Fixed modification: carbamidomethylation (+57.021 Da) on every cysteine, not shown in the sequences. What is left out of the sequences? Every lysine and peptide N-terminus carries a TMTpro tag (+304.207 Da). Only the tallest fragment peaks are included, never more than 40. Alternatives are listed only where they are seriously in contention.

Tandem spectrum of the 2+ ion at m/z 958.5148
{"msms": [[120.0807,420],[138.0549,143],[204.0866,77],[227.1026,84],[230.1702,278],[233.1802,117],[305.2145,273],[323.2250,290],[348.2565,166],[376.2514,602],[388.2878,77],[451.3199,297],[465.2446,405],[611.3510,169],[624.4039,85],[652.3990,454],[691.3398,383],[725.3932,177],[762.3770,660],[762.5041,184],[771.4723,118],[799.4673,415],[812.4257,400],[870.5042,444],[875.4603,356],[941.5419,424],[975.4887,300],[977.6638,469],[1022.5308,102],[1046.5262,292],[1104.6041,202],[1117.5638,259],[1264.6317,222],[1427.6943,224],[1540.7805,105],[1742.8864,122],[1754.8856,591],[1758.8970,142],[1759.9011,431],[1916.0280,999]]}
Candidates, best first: {"AIYFAAYSNCK": "99%"}
Modified residues: only the fixed ones
Monoisotopic mass: 1915.0159 Da
Precursor mass error: -0.4 ppm
Intensity explained: 64%
Bond coverage: 10 of 10
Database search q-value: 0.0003
Neutral mass: 1915.015 Da
Peak labels:
m/z 120.0807: immonium F
m/z 305.2145: cleaved tag
m/z 348.2565: a1
m/z 376.2514: b1
m/z 451.3199: y1
m/z 611.3510: y2
m/z 624.4039: a3
m/z 652.3990: b3
m/z 725.3932: y3
m/z 762.3770: y10-NH3^2+
m/z 771.4723: a4
m/z 799.4673: b4
m/z 812.4257: y4
m/z 870.5042: b5
m/z 941.5419: b6
m/z 975.4887: y5
m/z 1046.5262: y6
m/z 1104.6041: b7
m/z 1117.5638: y7
m/z 1264.6317: y8
m/z 1427.6943: y9
m/z 1540.7805: y10
m/z 1916.0280: parent

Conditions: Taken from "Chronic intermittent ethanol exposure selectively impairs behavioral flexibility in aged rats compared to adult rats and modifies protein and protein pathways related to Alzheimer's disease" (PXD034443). Species: Rattus norvegicus. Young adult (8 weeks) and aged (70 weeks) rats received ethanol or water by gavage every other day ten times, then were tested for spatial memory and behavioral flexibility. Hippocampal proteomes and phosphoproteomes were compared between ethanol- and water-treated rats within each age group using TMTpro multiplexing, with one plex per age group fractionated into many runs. Conditions of this sample: material: hippocampus; time: young adult (8 weeks old at start); tmt mix: ethanol gavage and water gavage rats; fraction: 20. The proteins underwent trypsin digestion. MS/MS acquired on Q Exactive HF.